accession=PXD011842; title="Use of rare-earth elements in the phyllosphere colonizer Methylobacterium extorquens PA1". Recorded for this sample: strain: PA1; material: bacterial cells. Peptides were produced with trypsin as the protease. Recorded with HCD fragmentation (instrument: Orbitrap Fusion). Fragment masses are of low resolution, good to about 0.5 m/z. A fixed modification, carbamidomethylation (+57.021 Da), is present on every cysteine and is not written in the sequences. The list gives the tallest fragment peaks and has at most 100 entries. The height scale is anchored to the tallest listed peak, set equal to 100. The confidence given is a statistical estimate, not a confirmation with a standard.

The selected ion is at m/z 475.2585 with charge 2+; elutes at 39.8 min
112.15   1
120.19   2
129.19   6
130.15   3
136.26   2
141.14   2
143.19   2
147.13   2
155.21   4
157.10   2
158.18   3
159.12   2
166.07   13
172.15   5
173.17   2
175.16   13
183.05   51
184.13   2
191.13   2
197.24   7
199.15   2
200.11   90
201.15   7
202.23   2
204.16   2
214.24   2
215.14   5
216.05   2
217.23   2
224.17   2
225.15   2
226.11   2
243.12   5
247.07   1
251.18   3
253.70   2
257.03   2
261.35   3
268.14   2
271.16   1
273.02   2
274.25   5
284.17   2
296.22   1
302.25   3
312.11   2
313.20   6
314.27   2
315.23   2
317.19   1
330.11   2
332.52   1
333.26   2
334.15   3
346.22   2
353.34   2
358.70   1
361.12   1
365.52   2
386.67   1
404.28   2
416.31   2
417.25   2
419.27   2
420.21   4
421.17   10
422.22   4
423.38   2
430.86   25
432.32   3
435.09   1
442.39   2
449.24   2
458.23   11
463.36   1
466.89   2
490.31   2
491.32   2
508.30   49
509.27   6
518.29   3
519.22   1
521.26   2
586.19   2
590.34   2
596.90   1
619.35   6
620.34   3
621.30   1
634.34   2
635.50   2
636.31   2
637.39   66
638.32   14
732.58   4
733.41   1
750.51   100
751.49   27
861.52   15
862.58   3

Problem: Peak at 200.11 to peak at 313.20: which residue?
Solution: For a gap of 113.09, the match is leucine or isoleucine (L/I), with residue mass 113.08.

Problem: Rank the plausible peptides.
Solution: AQIESFVR [confident]

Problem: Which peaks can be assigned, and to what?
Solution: imm F 120.19, y_1-17 158.18, a_2 172.15, y_1 175.16, b_2-17 183.05, b_2 200.11, y_2 274.25, b_3 313.20, y_3-17 404.28, y_3 421.17, y_3 isotope 422.22, y_7-18^2+ 430.86, y_4-18 490.31, y_4 508.30, y_4 isotope 509.27, y_5-18 619.35, y_5 637.39, y_5 isotope 638.32, y_6 750.51, y_6 isotope 751.49, y_7-17 861.52, y_7-17 isotope 862.58

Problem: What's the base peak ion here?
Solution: m/z 750.51 corresponds to y_6, i.e. the last 6 residues (IESFVR), charge 1+.

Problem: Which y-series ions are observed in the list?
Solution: y1, y2, y3, y4, y5 and y6.

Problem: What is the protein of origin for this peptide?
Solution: Lon protease (lon, A0AAX3WQH4), residues 105 to 112.

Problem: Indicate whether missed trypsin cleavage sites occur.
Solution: No, none.